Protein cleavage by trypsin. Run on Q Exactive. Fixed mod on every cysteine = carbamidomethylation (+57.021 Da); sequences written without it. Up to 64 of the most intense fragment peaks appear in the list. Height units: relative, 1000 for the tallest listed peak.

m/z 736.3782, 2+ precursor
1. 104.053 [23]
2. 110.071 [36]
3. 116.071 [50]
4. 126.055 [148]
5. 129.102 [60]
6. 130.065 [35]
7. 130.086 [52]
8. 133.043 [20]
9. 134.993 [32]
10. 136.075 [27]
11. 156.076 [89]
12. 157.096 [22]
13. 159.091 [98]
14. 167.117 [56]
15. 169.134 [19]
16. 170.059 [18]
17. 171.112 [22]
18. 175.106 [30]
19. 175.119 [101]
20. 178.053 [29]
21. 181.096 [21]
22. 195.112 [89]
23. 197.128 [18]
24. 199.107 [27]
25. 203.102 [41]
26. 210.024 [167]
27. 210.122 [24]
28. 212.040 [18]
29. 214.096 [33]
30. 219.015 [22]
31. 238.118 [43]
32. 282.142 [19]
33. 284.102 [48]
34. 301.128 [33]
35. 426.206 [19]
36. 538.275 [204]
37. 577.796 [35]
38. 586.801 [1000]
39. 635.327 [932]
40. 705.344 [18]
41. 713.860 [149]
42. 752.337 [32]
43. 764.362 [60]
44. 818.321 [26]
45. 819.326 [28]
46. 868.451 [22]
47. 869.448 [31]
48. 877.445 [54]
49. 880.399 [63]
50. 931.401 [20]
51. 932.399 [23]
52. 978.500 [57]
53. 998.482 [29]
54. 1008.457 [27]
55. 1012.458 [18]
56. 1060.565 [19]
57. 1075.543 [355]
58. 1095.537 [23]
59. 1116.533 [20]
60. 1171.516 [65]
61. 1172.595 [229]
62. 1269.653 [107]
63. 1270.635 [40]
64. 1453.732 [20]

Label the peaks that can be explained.
175.119 -> y1 +R; 635.327 -> y5; 764.362 -> y6 +E; 877.445 -> y7 +L; 978.500 -> y8 +T; 1075.543 -> y9 +P; 538.275 -> y9^2; 1172.595 -> y10 +P; 586.801 -> y10^2; 1269.653 -> y11 +P; 203.102 -> b2 +TT; 577.796 -> y10-18^2; 282.142 -> b3-18; 175.106 -> a2; 167.117 -> int. PP-28; 171.112 -> int. TP-28; 181.096 -> int. TP-18; 195.112 -> int. PP; 199.107 -> int. TP; 104.053 -> imm(M)

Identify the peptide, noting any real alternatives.
TTPPPTLETIMDR, probability 0.99